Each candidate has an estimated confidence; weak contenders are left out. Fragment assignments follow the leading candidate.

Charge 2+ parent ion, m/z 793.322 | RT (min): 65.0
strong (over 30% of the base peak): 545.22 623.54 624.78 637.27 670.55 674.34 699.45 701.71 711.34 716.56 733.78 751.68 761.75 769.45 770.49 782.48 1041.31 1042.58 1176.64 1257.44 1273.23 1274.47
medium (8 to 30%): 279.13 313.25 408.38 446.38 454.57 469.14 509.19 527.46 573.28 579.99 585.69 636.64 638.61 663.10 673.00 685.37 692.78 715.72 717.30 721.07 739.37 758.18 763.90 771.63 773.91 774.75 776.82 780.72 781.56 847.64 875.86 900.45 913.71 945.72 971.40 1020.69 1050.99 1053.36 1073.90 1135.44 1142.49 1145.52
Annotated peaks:
545.22 → y4
674.34 → y5 +E
1273.23 → y10
637.27 → y10 2+
313.25 → b3 +PSQ
573.28 → b5 +ME
1041.31 → b9
279.13 → y2-H2O
701.71 → y11 2+ or b12-H2O 2+
1142.49 → y9 or b10
Possible identities:
1. PSQMEHAMETM(ox)MF: 0.70
2. PSQMEHAMETMM(ox)F: 0.30
Protein match: Protein S100-A10 (S100A10, P60903) | Protein positions: 2-14 | Protein's organism: Homo sapiens | Observed mass: 1584.629 Da

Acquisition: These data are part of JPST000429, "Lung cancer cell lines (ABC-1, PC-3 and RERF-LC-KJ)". Sample species: Homo sapiens. Sample conditions: strain: RERF-LC-KJ; material: cells; health: lung adenocarcinoma. The peptides result from digestion with trypsin. How were the spectra acquired? On LTQ Orbitrap, using CID. Fragments were measured at unit resolution, so match them within 0.5 m/z.